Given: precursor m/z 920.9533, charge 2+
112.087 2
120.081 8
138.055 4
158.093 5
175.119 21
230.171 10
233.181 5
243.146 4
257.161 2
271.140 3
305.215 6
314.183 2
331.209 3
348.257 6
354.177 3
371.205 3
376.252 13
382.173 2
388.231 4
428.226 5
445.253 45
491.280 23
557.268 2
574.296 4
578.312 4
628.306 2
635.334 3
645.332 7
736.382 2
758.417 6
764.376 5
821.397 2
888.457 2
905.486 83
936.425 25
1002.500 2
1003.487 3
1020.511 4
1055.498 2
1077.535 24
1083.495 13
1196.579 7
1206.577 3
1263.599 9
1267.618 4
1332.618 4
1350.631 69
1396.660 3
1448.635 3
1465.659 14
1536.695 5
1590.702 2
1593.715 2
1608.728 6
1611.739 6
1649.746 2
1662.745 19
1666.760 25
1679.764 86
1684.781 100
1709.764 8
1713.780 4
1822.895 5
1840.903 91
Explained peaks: 1840.903 = precursor; 1350.631 = y11; 491.280 = b2; 175.119 = y1; 305.215 = intact tag; 158.093 = y1-NH3; 1332.618 = y11-H2O; 331.209 = y3; 314.183 = y3-NH3; 112.087 = imm R-NH3; 257.161 = y2-NH3
Rank 1: [TMTpro]-EGALC[Carbamidomethyl]EENM[Oxidation]RGVR - high, 90%
PTMs: a TMTpro tag on the N-terminus, carbamidomethylation on C5 and oxidation on M9
Elemental formula: C67[13C]7H126N22[15N]2O26S2
Calculated monoisotopic mass: 1839.8892 Da
Backbone bonds with an ion: 3 of 12
Species: Homo sapiens
Order taken from the database: E1-G2, A3-R10, G11-V12

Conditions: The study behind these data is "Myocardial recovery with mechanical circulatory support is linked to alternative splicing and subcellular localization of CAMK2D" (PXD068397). The sample was prepared from Homo sapiens. Enzymatic digestion was performed using trypsin. MS/MS acquired on Q Exactive HF-X. Fragment peaks have been charge-reduced to 1+ wherever their charge could be determined.